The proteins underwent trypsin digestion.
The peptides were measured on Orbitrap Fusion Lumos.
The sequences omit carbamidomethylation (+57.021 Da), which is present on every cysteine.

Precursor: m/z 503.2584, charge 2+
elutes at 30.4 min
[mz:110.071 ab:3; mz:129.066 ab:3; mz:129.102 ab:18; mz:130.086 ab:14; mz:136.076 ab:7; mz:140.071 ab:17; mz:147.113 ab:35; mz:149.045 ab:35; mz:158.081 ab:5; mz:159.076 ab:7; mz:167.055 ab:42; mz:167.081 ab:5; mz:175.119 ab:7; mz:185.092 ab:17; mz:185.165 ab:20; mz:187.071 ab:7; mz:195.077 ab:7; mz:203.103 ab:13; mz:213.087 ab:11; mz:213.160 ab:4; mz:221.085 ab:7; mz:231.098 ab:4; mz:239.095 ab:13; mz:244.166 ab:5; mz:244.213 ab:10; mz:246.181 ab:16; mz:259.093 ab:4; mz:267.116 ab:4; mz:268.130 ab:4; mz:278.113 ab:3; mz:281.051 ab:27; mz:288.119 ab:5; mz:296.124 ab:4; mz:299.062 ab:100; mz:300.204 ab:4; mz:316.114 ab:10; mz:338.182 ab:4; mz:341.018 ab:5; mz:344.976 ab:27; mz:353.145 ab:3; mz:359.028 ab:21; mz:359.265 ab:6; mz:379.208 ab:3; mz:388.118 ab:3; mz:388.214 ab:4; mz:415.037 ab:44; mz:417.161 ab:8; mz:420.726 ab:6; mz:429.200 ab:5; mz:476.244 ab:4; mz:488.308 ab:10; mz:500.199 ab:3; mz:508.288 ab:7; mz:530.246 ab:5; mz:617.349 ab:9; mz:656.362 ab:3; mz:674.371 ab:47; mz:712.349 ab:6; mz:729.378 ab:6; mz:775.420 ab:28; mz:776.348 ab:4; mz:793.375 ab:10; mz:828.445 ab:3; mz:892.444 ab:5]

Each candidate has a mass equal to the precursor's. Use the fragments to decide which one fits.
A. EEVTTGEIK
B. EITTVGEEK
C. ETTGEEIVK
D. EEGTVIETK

C (ETTGEEIVK). Matched b and y ions by option: 2 for A, 1 for B, 9 for C and 4 for D.

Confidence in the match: 99%
Ions assigned: y1 (147.113), y2 (246.181), y3 (359.265), y4 (488.308), y5 (617.349), y6 (674.371), y7 (775.420), y7++ (388.214), b2 (231.098), y1-H2O (129.102), y1-NH3 (130.086), y6-H2O (656.362), y7-H2O++ (379.208), b2-H2O (213.087), b5-H2O (500.199), a2 (203.103), TGE internal (288.119), GEE internal (316.114), TGEE internal (417.161), GEEI internal (429.200)